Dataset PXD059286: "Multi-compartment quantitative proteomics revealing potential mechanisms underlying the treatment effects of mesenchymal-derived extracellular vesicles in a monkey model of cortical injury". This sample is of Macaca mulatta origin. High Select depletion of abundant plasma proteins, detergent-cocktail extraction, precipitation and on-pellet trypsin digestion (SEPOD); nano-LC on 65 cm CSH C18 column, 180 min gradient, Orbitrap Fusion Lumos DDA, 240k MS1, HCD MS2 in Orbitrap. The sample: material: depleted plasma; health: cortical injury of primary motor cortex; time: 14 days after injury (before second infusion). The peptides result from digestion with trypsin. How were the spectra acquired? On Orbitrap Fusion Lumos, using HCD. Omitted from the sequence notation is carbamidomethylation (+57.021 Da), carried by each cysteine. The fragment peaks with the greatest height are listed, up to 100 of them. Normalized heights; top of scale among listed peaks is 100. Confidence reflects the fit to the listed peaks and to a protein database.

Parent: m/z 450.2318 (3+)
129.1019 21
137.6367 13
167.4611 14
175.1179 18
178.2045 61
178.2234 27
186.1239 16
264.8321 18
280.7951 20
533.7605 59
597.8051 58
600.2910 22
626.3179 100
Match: PGKGHRPFHCR 90%
Mods: only the fixed ones | Calculated monoisotopic mass: 1347.6731 Da | Precursor error: +0.4 ppm | Intensity explained: 56% | Bond coverage: 4 of 10 | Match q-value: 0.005 | Order not fixed by the main ion series: G4-C10
Fragment annotation: 175.1179 (y1), 533.7605 (y8^2), 597.8051 (y9^2), 626.3179 (y10^2), 186.1239 (GK internal)